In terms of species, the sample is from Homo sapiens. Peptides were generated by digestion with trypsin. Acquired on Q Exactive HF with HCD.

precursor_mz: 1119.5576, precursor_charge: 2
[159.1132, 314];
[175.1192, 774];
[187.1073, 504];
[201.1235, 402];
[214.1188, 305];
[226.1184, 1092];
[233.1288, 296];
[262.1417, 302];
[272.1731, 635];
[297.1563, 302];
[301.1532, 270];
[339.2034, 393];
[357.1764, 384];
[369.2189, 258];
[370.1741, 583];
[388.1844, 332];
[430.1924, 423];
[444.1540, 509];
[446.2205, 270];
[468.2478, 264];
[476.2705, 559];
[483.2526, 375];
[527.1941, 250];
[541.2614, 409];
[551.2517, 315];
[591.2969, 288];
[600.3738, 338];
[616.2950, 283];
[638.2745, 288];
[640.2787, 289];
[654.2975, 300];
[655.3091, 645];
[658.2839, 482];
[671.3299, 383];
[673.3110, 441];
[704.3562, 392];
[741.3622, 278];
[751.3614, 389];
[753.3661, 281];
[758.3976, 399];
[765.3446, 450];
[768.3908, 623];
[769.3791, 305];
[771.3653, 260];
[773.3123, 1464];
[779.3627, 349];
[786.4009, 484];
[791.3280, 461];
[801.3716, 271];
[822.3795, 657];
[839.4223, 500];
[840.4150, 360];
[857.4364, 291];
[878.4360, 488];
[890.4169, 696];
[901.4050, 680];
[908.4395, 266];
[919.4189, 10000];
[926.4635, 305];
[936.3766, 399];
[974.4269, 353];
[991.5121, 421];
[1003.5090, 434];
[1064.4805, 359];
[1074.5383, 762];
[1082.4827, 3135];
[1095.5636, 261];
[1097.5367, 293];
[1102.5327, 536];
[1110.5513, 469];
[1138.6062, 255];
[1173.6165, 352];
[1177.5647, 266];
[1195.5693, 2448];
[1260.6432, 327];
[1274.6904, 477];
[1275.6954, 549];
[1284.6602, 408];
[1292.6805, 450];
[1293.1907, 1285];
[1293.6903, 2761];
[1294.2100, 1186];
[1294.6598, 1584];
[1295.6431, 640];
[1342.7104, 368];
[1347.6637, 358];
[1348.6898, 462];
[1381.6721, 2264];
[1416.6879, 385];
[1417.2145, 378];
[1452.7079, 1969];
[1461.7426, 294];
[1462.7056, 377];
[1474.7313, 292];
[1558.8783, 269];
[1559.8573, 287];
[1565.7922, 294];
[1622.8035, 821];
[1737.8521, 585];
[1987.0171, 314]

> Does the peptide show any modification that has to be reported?
Yes; propionamide on C16.

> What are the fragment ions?
y2 +DK: 262.1417
y4 +TL: 476.2705
y5 +D: 591.2969
y6 +C[Propionamide]: 765.3446
y7 +G: 822.3795
y8 +P: 919.4189
y9 +Y: 1082.4827
y10 +L: 1195.5693
y12 +SV: 1381.6721
y13 +A: 1452.7079
y14 +L: 1565.7922
y15 +G: 1622.8035
y16 +D: 1737.8521
b2 +SV: 187.1073
b3 +N: 301.1532
b4 +S: 388.1844
b6 +LD: 616.2950
b7 +G: 673.3110
b8 +L: 786.4009
b9 +A: 857.4364
y8-H2O: 901.4050
y9-H2O: 1064.4805
y10-H2O: 1177.5647
b4-H2O: 370.1741
b5-H2O: 483.2526
b7-H2O: 655.3091
b8-H2O: 768.3908
b8-NH3: 769.3791
b9-H2O: 839.4223
b9-NH3: 840.4150
b10-H2O: 926.4635
b12-H2O: 1138.6062
a2: 159.1132
precursor-H2O++: 1110.5513
int. SL: 201.1235
int. VN: 214.1188
int. DGLA: 357.1764
int. NSLD: 430.1924
int. PGC[Propionamide]D: 444.1540
int. PGC[Propionamide]DTL: 658.2839

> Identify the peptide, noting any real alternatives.
1. SVNSLDGLASVLYPGC[Propionamide]DTLDK | good, 90%